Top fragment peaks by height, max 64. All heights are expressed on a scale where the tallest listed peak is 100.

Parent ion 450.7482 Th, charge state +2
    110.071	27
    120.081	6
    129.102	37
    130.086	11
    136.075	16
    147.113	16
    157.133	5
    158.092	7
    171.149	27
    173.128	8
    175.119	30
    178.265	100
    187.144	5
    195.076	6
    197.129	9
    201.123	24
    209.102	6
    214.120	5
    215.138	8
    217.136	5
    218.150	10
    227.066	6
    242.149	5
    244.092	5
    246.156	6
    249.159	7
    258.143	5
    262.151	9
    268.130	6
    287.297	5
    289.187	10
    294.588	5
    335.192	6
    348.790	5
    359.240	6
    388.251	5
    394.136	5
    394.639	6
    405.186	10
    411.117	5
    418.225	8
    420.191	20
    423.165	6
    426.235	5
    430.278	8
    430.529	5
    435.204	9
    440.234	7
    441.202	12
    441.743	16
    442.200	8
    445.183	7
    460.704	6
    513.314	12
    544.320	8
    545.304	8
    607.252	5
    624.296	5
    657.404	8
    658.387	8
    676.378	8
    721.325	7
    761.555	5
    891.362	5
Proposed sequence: QDLNAIAR
How sure: fairly high, 90%
Runners-up: none close
PTMs: none
Formula: C37H65N13O13
Monoisotopic mass: 899.4825 Da
Precursor error: -0.7 ppm
Cleavages seen: 6 of 7
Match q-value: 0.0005
Source protein: COP9 signalosome subunit 7A (COPS7A, A0A096N053)
Residues: 165-172
Neutral mass: 899.482 Da
Residues whose order the peaks leave open: Q1-D2
Peak assignments:
m/z 175.119: y(1)
m/z 246.156: y(2)
m/z 359.240: y(3)
m/z 430.278: y(4)
m/z 544.320: y(5)
m/z 657.404: y(6)
m/z 244.092: b(2)
m/z 158.092: y(1)-NH3
m/z 227.066: b(2)-NH3
m/z 441.743: precursor-H2O 2+

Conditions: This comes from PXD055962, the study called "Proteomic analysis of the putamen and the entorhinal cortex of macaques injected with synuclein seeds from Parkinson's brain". Experimental condition: organism: Papio (baboon). Proteolysis: trypsin. Instrument and fragmentation method: Orbitrap Fusion Lumos, HCD.